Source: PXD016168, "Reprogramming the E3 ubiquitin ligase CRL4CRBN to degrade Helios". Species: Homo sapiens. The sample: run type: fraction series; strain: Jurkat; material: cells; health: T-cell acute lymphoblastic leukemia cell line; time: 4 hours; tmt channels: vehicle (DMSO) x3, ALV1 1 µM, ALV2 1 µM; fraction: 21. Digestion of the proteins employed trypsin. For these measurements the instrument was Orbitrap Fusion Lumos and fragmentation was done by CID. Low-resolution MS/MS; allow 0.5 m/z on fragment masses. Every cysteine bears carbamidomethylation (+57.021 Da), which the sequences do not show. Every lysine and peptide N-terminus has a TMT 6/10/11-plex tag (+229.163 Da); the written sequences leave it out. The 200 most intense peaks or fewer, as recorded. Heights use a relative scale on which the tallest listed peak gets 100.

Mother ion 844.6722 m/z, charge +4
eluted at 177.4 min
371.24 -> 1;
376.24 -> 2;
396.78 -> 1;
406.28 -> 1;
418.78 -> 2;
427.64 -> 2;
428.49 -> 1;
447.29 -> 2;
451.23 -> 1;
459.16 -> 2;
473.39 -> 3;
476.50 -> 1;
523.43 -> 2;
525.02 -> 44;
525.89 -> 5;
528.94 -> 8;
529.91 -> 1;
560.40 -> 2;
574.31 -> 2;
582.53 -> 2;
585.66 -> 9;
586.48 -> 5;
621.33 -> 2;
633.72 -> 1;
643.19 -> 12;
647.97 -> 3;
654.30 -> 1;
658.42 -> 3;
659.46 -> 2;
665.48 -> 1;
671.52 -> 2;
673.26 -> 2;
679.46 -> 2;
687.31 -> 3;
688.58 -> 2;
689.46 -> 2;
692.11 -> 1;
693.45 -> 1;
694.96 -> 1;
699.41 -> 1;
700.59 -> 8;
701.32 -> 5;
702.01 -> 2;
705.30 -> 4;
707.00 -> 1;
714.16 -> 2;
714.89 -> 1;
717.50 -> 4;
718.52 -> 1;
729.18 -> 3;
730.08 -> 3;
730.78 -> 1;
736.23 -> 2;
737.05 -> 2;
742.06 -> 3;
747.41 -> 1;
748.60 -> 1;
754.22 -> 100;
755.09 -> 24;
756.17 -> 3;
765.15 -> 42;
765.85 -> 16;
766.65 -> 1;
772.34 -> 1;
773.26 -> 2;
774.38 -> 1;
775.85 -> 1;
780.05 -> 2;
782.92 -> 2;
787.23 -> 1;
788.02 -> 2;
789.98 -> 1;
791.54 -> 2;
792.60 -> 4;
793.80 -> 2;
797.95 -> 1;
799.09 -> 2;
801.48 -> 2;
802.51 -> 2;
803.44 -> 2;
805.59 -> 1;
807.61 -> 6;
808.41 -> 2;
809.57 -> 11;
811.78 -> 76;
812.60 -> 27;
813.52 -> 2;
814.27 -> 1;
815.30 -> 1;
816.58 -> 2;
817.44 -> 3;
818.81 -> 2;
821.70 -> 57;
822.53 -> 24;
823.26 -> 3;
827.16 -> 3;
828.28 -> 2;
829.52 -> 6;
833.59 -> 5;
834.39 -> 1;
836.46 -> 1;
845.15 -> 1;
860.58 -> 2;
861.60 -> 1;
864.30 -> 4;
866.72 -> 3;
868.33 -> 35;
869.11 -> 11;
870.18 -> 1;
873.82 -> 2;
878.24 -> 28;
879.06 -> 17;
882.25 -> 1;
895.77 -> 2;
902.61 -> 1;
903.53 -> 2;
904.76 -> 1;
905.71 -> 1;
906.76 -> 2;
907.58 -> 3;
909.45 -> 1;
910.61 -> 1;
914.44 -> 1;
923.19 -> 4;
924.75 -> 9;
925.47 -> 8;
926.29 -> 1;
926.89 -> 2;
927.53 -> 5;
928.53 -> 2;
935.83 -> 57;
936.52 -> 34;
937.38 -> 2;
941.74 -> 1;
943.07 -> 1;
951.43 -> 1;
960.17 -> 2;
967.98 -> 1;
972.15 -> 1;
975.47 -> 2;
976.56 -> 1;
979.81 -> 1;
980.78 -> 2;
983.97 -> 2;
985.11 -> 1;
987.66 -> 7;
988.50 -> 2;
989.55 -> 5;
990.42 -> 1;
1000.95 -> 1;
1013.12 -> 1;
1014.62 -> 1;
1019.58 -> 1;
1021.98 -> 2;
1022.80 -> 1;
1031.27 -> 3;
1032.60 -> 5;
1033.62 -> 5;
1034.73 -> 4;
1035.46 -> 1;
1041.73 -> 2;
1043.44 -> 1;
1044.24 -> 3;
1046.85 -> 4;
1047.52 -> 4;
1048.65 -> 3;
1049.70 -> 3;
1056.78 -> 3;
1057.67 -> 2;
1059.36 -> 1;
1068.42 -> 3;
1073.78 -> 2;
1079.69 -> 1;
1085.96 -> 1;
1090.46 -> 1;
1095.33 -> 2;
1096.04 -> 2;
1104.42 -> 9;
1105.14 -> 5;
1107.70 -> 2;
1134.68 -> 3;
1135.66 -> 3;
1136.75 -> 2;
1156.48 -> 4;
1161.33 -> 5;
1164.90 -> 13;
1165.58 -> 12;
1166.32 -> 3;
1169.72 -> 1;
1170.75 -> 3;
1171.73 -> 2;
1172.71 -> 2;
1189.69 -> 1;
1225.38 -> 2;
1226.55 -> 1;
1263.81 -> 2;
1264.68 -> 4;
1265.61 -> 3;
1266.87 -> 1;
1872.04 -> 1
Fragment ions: 376.24 -> y1 +K, 473.39 -> y2 +P, 717.50 -> y4 +PF, 525.02 -> y7++ +PPH, 754.22 -> y11++, 868.33 -> y13++ +LD, 924.75 -> y14++ +L, 1104.42 -> y17++ +DDE, 523.43 -> b3 +VGH, 927.53 -> b7, 585.66 -> b9++ +EL, 643.19 -> b10++ +D, 765.15 -> b12++ +DE, 821.70 -> b13++ +L, 878.24 -> b14++ +L, 935.83 -> b15++ +D, 1164.90 -> b19++, 718.52 -> y4 iso1, 928.53 -> b7 iso1
Rank 1: VGHMSSVELDDELLDPDMDPPHPFPK
Estimated confidence: 99%
Modified residues: only the fixed ones
Bond coverage: 12 of 25
Protein match: H(+)/Cl(-) exchange transporter 7 (CLCN7, P51798)
Protein's organism: Homo sapiens
Residues whose order the peaks leave open: V1-H3, M4-V7, E8-L9, D11-E12, P16-D19, P20-H22, P23-F24